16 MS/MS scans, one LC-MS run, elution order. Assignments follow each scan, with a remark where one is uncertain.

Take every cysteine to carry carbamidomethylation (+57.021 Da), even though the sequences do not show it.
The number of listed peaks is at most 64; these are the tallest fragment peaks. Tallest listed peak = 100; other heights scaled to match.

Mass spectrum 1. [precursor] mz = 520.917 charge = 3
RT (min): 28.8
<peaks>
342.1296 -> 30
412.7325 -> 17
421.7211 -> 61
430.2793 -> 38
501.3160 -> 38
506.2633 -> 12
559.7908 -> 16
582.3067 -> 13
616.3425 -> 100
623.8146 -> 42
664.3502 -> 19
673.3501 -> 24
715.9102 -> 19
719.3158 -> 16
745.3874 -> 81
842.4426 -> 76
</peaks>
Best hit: VM(+15.99)ANADTPEDAIAAR
Confidence: 0.90
Chemical formula: C63H105N19O25S
Order not shown by the fragments: V1-T7, I12-R15
Fragment annotation:
mz,ion
342.1296,int PED
421.7211,y8(2+)
430.2793,y4
501.3160,y5
616.3425,y6
719.3158,b7
745.3874,y7
842.4426,y8

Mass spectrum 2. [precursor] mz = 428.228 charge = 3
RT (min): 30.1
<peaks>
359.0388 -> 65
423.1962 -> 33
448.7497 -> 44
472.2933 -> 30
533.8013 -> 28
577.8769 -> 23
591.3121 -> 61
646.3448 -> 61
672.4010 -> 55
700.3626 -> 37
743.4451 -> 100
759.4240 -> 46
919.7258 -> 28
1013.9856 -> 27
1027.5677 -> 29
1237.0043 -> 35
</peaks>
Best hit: TDGLHIADEAIK
Confidence: 0.90
Chemical formula: C55H91N15O20
Order not shown by the fragments: G3-L4, A7-K12
Fragment annotation:
mz,ion
448.7497,y8(2+)
533.8013,y10(2+)
591.3121,y11(2+)
646.3448,y6
759.4240,y7

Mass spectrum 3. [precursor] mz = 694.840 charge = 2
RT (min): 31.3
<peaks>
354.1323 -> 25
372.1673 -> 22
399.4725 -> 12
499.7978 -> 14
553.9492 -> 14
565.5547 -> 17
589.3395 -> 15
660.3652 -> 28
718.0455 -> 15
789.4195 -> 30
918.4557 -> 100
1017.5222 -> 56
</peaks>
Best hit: ENQVEEATELAR
Confidence: 0.90
Chemical formula: C56H93N17O24
Order not shown by the fragments: E1-Q3, T8-R12
Fragment annotation:
mz,ion
589.3395,y5
660.3652,y6
789.4195,y7
918.4557,y8
1017.5222,y9

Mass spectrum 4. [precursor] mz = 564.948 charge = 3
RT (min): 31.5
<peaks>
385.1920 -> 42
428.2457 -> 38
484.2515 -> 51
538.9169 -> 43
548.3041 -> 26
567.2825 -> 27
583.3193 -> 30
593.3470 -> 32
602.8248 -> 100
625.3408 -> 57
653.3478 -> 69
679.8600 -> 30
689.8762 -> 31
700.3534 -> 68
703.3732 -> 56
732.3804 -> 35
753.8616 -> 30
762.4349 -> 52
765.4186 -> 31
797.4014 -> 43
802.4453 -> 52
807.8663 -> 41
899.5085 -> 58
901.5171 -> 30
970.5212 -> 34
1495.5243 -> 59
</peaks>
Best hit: DNSATFSAHLTSLNSK
Confidence: 0.90
Chemical formula: C71H113N21O27
Order not shown by the fragments: D1-N2, S3-A4, F6-S7, L10-T11, S12-K16
Fragment annotation:
mz,ion
548.3041,y5
602.8248,y11(2+)
653.3478,y12(2+)
679.8600,y13-H2O(2+)
732.3804,y14(2+)
762.4349,y7
899.5085,y8
970.5212,y9

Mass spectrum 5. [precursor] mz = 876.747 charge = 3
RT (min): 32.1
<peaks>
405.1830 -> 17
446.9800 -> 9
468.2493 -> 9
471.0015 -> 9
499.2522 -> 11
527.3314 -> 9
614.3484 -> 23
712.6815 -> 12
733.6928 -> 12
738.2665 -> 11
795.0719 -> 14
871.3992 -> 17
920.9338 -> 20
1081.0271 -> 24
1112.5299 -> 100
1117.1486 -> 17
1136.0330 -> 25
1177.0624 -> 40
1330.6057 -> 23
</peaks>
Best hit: FQEPSTVVGESHPM(+15.99)DVEEPLEQK
Confidence: 0.60
Other candidates: another sequence or form, probability 0.40
Fragment annotation:
mz,ion
405.1830,b3
468.2493,int PLEQ
614.3484,y5
1112.5299,y20(2+)
1177.0624,y21(2+)
1330.6057,y11

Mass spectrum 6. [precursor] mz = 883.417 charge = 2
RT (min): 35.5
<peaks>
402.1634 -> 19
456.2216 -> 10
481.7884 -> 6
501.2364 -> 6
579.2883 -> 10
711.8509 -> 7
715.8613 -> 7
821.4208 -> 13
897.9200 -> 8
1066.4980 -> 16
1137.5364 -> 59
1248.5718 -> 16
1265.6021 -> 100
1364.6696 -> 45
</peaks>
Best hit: SENAVQANMELEFQR
Confidence: 0.90
Chemical formula: C73H116N22O27S
Order not shown by the fragments: S1-A4, N8-M9, E10-L11, E12-R15
Fragment annotation:
mz,ion
402.1634,b4
501.2364,b5
579.2883,y4
821.4208,y6
1066.4980,y8
1137.5364,y9
1248.5718,y10-NH3
1265.6021,y10
1364.6696,y11

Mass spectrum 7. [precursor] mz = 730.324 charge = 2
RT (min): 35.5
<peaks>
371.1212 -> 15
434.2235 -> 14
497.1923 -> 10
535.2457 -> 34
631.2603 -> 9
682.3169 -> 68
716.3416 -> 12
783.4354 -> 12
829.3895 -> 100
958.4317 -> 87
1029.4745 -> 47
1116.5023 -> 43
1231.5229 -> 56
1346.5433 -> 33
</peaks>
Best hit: LDDSAEFFTSDGR
Confidence: 0.99
Chemical formula: C62H90N16O25
Order not shown by the fragments: T9-R13
Fragment annotation:
mz,ion
535.2457,y5
631.2603,b6
682.3169,y6
829.3895,y7
958.4317,y8
1029.4745,y9
1116.5023,y10
1231.5229,y11
1346.5433,y12

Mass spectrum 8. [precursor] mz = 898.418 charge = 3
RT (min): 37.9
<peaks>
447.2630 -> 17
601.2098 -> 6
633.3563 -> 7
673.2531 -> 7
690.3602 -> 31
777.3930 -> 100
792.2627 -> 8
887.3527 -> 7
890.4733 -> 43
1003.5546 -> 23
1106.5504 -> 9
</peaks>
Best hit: (+42.01)-MEEERNNPHHSTADLLSWSEIR
Confidence: 0.60
Other candidates: another sequence or form, probability 0.40
Fragment annotation:
mz,ion
690.3602,y5
777.3930,y6
890.4733,y7
1003.5546,y8

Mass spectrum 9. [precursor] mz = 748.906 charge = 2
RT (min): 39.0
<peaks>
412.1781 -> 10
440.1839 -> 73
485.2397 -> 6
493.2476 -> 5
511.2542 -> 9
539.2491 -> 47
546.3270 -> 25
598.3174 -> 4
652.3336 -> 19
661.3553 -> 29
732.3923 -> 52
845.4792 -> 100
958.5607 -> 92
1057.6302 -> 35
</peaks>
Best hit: (-17.03)-QQAEVILADGQLTK
Confidence: 0.90
Chemical formula: C65H109N17O23
Order not shown by the fragments: Q1-E4, G10-K14
Fragment annotation:
mz,ion
440.1839,b4
511.2542,a5
539.2491,b5
546.3270,y5
652.3336,b6
661.3553,y6
732.3923,y7
845.4792,y8
958.5607,y9
1057.6302,y10

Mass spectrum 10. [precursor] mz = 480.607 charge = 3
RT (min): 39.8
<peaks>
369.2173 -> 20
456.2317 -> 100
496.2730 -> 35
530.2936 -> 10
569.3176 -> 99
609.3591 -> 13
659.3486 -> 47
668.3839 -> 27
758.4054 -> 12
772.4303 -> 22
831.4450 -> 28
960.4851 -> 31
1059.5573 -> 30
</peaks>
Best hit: IPAVVEYVLSGHR
Confidence: 0.99
Chemical formula: C66H106N18O18
Order not shown by the fragments: I1-V4, S10-R13
Fragment annotation:
mz,ion
456.2317,y4
496.2730,int PAVVE
569.3176,y5
609.3591,b6
668.3839,y6
772.4303,b7
831.4450,y7
960.4851,y8
1059.5573,y9

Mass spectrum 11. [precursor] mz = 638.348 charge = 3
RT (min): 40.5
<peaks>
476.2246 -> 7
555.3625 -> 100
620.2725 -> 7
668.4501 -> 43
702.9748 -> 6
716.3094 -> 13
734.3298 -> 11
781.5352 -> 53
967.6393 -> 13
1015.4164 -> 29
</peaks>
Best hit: NTLM(+15.99)GSNPDSVLLPLVAR
Confidence: 0.90
Chemical formula: C82H141N23O27S
Order not shown by the fragments: N1-M4, G5-S6, P8-D9, S10-V11, P14-R18
Fragment annotation:
mz,ion
476.2246,b4
555.3625,y5
620.2725,b6
668.4501,y6
716.3094,b7-H2O
734.3298,b7
781.5352,y7
967.6393,y9
1015.4164,b10-H2O

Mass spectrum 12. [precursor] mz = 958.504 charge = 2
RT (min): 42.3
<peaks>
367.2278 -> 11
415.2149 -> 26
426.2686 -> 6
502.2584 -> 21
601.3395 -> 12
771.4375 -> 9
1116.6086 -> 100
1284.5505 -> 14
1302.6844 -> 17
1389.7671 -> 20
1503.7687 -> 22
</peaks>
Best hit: ELGINSWPTFAVVSPNGK
Confidence: 0.90
Chemical formula: C88H134N22O26
Order not shown by the fragments: E1-I4, N5-S6, P8-F10, A11-V12, S14-K18
Fragment annotation:
mz,ion
502.2584,y5
601.3395,y6
771.4375,y8
1116.6086,y11
1302.6844,y12
1503.7687,y14

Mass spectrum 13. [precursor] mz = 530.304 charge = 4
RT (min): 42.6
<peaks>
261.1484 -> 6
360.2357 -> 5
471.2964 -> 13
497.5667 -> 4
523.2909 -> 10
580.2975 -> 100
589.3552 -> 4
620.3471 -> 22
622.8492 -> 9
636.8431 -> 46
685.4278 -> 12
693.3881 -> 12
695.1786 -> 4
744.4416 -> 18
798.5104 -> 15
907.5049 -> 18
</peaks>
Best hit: RLFVLDYHDLLLPYVNK
Confidence: 0.90
Chemical formula: C102H156N24O25
Order not shown by the fragments: R1-D6, H8-D9, Y14-K17
Fragment annotation:
mz,ion
523.2909,y4
580.2975,b9(2+)
620.3471,y5
636.8431,b10(2+)
693.3881,b11(2+)
744.4416,b6
907.5049,b7

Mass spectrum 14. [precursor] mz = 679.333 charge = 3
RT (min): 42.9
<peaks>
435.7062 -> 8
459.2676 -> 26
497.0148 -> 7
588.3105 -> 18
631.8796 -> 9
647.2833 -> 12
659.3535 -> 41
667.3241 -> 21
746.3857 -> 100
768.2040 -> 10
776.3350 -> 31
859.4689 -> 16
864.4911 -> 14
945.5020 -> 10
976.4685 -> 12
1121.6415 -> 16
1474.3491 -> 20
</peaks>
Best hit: M(+15.99)ALWEEISSNLSAEGINR
Confidence: 0.90
Chemical formula: C86H138N24O31S
Order not shown by the fragments: M1-E5, I7-S8, S9-N10, G15-R18
Fragment annotation:
mz,ion
459.2676,y4
588.3105,y5
647.2833,b5
659.3535,y6
746.3857,y7
776.3350,b6
859.4689,y8
976.4685,b8

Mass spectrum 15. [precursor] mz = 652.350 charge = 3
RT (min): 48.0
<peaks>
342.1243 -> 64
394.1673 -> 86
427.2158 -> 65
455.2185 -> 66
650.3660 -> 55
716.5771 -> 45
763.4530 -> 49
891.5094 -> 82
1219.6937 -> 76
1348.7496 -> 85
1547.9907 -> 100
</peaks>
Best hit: (-17.03)-QNVSVPEDLVQIQAYLR
Confidence: 0.60
Other candidates: another sequence or form, probability 0.40
Fragment annotation:
mz,ion
394.1673,b4-H2O
650.3660,y5
763.4530,y6
891.5094,y7

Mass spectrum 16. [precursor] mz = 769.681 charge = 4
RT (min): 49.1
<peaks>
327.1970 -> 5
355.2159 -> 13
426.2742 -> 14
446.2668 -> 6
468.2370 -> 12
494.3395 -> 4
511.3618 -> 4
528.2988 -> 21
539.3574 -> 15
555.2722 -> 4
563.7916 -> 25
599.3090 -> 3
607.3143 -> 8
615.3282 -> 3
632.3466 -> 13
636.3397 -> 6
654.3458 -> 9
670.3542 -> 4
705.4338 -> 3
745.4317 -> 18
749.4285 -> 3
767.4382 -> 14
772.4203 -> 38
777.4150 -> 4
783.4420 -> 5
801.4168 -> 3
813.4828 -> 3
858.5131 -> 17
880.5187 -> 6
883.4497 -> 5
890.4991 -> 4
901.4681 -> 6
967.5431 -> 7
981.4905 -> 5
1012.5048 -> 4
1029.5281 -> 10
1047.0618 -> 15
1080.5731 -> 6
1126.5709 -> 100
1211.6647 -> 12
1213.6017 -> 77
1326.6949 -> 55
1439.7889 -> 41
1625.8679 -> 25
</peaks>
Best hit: AVLAALPSIFPQIESVLLSPQEPFPHFK
Confidence: 0.90
Chemical formula: C148H227N33O38
Order not shown by the fragments: A1-A5, P7-F10, P11-E14, S15-V16, P23-F24, P25-K28
Fragment annotation:
mz,ion
426.2742,b5
511.3618,a6
528.2988,y4
539.3574,b6
555.2722,y9-NH3(2+)
563.7916,y9(2+)
607.3143,y10(2+)
705.4338,b8-H2O
772.4203,y6
883.4497,y7-H2O
901.4681,y7
1012.5048,y8-NH3
1029.5281,y8
1047.0618,y18(2+)
1126.5709,y9
1211.6647,y21-H2O(2+)
1213.6017,y10
1326.6949,y11
1439.7889,y12
1625.8679,y14

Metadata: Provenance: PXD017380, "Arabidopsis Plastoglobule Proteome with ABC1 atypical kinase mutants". Source organism: Arabidopsis thaliana. Digested with trypsin. Acquisition instrument: Q Exactive.